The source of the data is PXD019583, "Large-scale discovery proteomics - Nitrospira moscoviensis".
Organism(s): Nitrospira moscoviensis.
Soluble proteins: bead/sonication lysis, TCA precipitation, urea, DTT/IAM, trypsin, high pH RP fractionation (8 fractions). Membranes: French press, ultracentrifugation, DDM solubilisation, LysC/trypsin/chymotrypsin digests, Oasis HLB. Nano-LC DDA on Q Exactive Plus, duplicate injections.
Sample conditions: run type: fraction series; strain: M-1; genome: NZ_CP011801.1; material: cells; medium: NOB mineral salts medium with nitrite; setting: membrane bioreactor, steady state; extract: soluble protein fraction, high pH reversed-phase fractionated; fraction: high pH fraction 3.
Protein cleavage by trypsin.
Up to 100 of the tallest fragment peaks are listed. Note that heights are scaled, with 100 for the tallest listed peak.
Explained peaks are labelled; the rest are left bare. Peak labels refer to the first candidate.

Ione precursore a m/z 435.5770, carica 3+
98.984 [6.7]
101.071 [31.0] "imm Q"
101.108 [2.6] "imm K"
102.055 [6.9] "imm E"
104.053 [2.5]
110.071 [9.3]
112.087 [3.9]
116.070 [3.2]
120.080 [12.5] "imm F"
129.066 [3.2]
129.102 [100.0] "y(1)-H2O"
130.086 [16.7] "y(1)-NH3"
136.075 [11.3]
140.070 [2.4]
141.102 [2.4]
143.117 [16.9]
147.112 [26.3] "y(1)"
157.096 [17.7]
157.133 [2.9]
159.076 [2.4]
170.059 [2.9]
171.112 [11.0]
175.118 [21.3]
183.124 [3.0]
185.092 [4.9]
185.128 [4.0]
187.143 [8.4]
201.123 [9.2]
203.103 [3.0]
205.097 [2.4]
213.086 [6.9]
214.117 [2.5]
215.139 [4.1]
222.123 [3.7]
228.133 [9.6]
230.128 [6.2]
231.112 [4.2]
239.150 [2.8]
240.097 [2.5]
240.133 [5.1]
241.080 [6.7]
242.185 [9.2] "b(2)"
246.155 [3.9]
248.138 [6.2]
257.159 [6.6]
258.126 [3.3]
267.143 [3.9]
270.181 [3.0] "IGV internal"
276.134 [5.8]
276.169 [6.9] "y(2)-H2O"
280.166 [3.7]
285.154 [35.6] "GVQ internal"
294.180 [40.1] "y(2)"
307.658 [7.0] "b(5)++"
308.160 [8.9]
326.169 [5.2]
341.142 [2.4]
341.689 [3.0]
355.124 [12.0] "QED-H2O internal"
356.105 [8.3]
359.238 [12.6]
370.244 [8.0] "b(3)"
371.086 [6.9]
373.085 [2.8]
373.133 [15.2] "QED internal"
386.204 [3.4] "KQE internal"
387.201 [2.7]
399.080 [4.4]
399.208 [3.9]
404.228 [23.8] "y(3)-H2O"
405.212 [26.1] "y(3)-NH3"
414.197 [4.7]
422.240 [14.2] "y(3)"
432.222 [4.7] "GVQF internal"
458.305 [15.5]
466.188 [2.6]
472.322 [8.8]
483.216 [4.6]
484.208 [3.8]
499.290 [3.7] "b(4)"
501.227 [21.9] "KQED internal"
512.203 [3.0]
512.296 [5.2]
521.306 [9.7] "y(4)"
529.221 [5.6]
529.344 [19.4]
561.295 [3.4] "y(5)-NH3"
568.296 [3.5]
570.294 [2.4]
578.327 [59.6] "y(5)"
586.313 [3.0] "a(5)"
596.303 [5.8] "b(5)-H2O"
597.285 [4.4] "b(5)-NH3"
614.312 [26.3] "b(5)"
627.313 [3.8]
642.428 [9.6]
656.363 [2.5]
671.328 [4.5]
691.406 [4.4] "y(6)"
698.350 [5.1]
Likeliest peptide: IKQEDIGVQFK
Assignment confidence: 99%
Competing matches: none
Monoisotopic mass: 1303.7136 Da
Precursor error: -3.4 ppm
Share of listed intensity explained: 57%
Backbone bonds with an ion: 9 of 10
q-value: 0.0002
From protein: Putative Quinol-cytochrome c reductase, FeS subunit, modulated with PRC-barrel (Modular protein) (NITMOv2_0734, A0A0K2G8A8)
Observed mass: 1303.709 Da
Stretches of unproven order: I1-K2